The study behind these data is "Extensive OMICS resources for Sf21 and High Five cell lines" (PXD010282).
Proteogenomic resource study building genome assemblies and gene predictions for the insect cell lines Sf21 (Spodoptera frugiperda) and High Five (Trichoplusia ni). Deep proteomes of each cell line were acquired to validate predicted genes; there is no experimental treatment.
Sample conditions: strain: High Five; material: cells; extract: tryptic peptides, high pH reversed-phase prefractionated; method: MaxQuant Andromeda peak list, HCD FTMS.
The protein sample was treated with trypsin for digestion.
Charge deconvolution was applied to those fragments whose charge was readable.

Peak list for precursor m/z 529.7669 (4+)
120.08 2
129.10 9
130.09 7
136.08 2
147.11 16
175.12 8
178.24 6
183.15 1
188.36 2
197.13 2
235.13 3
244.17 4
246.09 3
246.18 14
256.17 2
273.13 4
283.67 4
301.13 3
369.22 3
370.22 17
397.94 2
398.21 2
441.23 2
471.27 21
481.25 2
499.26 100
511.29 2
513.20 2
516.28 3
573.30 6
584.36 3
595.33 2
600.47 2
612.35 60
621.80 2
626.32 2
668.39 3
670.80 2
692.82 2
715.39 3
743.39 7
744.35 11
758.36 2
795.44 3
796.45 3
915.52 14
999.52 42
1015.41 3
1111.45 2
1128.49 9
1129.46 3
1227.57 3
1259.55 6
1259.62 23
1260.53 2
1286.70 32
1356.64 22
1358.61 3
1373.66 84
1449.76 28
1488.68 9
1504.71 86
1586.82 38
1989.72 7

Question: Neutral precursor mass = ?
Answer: 2115.038 Da, found by subtracting 1.00728 from the m/z and multiplying the difference by 4.

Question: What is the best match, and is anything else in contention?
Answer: RVNELMNNDDERSPSIVK
Posterior probability: 99%

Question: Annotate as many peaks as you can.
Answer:
  499.26 b4
  1504.71 y13
  1373.66 y12
  612.35 b5
  1259.62 y11
  1356.64 y12-NH3
  471.27 a4
  370.22 b3
  147.11 y1
  246.18 y2
  915.52 y8
  129.10 y1-H2O
  743.39 b6
  130.09 y1-NH3
  573.30 y10^2
  584.36 a5
  246.09 int MN
  715.39 a6
  120.08 b2-NH3^2
  481.25 b4-H2O
  621.80 y11-NH3^2
  256.17 b2

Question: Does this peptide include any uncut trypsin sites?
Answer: 2, after R1 and R12.

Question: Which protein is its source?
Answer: Kinesin-like protein KIF20B isoform X1 (LOC113499871, A0A7E5W7P1, Trichoplusia ni), residues 1098 to 1115.